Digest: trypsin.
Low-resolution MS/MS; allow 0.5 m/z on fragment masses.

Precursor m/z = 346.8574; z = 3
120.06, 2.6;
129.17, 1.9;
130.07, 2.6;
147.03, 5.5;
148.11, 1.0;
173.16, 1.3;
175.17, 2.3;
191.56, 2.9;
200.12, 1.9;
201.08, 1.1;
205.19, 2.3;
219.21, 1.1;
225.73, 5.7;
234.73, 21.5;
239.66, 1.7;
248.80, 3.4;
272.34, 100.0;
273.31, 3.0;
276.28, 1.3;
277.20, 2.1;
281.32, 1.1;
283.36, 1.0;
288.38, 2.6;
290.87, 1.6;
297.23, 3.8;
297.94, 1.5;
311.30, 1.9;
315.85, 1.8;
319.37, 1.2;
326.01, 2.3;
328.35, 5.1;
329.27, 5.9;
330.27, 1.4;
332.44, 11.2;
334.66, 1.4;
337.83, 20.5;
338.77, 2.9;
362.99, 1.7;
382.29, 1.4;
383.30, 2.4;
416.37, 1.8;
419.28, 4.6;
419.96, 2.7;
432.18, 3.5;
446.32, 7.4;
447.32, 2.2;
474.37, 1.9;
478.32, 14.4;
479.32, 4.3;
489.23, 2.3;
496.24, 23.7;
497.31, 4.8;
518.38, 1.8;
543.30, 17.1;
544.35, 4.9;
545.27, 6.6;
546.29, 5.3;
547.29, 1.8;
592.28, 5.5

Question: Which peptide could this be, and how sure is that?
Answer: SHASIPGIEK (confidence 99%)

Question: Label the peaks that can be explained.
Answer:
y(1)	147.03
y(4)	446.32
y(5)	543.30
y(5)(2+)	272.34
b(4)	383.30
b(5)	496.24
b(5)(2+)	248.80
b(6)(2+)	297.23
b(5)-18	478.32
y(4) iso1	447.32
b(5)-18 iso1	479.32
b(5) iso1	497.31
y(5) iso1	544.35